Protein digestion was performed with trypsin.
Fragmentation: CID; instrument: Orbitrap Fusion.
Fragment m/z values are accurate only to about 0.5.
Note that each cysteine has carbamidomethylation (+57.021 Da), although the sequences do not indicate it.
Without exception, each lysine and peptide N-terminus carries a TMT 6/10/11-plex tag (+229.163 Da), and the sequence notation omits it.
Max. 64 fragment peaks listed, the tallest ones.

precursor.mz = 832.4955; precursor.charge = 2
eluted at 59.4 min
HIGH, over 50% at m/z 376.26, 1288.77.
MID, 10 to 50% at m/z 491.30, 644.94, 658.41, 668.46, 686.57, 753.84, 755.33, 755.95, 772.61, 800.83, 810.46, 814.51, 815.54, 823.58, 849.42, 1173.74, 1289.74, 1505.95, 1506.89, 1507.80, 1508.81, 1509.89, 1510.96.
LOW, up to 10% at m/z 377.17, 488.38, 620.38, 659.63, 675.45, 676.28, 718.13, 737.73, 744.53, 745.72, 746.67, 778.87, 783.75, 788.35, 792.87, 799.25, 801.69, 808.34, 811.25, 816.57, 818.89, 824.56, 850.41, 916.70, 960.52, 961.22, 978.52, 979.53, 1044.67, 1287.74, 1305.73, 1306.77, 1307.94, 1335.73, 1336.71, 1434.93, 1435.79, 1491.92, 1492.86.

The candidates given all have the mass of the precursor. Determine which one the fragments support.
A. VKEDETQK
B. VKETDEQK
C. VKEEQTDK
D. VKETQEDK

Option D.

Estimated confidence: 99%
Identified fragments:
b7: 1288.77
y1: 376.26
b7 iso1: 1289.74
b3: 815.54
b7++: 644.94
a2: 658.41
b6: 1173.74
parent-H2O++: 823.58
b2-H2O: 668.46
b2: 686.57
y5: 849.42
y2: 491.30
b3 iso1: 816.57
y7: 1335.73
y6: 978.52
b5: 1044.67
y3: 620.38
y6-H2O: 960.52
y7 iso1: 1336.71
y6 iso1: 979.53
b4: 916.70
y1 iso1: 377.17
y5 iso1: 850.41